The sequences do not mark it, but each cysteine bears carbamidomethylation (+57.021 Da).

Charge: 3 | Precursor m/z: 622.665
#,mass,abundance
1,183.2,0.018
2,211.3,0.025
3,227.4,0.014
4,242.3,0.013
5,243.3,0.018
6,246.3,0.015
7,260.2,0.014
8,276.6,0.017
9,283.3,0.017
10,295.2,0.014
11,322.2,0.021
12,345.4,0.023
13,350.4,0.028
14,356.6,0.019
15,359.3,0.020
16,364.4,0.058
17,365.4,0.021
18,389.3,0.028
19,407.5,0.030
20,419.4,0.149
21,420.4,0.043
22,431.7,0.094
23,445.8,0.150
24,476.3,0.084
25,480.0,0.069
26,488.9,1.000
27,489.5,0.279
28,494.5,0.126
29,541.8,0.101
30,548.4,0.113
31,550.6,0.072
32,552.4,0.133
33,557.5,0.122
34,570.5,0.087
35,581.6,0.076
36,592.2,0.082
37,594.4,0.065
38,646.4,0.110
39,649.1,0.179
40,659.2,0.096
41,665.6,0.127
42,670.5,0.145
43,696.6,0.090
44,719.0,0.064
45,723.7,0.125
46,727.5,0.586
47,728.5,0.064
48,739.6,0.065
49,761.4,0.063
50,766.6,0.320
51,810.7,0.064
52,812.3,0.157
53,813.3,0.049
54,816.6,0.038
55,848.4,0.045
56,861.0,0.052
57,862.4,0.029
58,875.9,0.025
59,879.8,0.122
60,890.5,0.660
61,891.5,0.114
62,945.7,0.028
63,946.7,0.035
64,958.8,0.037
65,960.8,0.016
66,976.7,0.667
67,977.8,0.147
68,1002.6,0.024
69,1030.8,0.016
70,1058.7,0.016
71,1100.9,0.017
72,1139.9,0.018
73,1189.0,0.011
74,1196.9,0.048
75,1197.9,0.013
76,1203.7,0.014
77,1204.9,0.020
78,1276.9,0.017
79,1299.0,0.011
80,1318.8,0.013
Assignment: M(+15.99)ICQEVKAITKLNSSK
How sure: moderate
Other contenders: nothing close
Observed mass: 1864.973 Da
Assigned peaks: 445.8 is y8++; 488.9 is b8++; 548.4 is y5; 723.7 is y13++; 890.5 is y8; 891.5 is y8 isotope; 976.7 is b8; 977.8 is b8 isotope; 1318.8 is b11

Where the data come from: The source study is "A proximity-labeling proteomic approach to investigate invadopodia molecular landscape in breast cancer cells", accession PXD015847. The sample derives from Homo sapiens. Recorded for this sample: strain: MDA-MB-231; material: cells; extract: avidin pulldown of biotinylated proteins. Cleavage enzyme: trypsin. The peptides were measured on LTQ Orbitrap Velos. Fragments were measured at unit resolution, so match them within 0.5 m/z.